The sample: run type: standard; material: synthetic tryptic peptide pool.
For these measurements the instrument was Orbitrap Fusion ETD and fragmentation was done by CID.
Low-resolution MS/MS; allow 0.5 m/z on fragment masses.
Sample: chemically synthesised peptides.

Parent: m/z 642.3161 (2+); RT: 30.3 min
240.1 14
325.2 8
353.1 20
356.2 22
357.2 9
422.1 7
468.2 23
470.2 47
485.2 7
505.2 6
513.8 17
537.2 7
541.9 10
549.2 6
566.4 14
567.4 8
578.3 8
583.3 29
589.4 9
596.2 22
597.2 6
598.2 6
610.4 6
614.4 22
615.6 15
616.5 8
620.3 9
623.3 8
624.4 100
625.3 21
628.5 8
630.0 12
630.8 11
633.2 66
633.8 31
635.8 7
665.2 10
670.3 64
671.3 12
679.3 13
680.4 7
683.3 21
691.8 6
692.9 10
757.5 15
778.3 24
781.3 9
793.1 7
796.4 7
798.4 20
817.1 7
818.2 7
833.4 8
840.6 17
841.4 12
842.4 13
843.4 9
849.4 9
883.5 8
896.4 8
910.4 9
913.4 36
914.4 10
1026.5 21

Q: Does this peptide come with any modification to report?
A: Modifications to report: none.

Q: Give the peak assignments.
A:
356.2  y3
470.2  y4
583.3  y5
670.3  y6
798.4  y7
913.4  y8
1026.5  y9
513.8  y9^2
781.3  y7-17
896.4  y8-17
240.1  b2-18
353.1  b3-18
468.2  b4-18
596.2  b5-18
683.3  b6-18
796.4  b7-18
910.4  b8-18
633.2  p-18^2
671.3  y6 iso1
914.4  y8 iso1

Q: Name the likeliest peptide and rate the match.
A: EQLDQSLNSLH
How sure: firm

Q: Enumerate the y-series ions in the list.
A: y3, y4, y5, y6, y7, y8 and y9.

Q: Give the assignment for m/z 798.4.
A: At m/z 798.4 the ion is y7, which denotes the last 7 residues (QSLNSLH), charge 1+.